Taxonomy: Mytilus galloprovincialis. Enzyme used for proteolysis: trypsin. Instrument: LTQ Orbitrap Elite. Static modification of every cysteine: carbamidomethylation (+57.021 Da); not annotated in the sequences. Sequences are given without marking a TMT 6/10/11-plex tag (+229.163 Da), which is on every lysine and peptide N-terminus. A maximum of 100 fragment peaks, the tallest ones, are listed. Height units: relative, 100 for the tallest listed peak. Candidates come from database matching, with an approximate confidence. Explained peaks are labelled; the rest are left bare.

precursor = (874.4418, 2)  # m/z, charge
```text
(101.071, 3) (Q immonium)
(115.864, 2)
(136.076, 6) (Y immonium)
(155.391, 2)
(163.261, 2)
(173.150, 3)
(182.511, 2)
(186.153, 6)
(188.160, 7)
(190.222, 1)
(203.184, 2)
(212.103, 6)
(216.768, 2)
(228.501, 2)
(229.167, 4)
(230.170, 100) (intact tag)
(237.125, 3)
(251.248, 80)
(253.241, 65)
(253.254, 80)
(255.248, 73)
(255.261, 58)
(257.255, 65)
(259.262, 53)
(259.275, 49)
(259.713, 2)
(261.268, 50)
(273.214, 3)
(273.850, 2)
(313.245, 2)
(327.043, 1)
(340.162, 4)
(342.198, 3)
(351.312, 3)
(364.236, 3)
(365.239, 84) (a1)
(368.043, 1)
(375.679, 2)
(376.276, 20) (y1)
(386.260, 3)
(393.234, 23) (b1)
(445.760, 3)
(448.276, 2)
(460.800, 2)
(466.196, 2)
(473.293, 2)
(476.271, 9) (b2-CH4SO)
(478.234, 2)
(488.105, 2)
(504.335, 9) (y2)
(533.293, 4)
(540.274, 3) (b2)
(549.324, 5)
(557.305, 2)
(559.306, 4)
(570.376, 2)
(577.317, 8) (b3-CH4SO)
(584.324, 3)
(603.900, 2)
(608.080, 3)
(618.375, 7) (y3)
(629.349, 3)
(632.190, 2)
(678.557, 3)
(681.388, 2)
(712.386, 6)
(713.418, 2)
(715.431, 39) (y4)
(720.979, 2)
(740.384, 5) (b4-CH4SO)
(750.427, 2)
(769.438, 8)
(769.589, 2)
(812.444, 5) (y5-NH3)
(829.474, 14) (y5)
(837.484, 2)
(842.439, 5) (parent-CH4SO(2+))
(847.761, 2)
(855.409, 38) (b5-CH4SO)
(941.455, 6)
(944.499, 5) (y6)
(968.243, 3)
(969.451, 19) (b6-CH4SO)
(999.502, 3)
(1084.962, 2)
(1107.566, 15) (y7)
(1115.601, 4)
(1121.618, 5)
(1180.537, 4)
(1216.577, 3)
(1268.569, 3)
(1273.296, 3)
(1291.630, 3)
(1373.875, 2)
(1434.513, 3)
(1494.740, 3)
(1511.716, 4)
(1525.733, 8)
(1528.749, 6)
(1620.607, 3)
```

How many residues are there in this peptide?
10 residues long.

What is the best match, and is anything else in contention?
YM(+15.99)TYDNPNQK
Assignment confidence: 0.99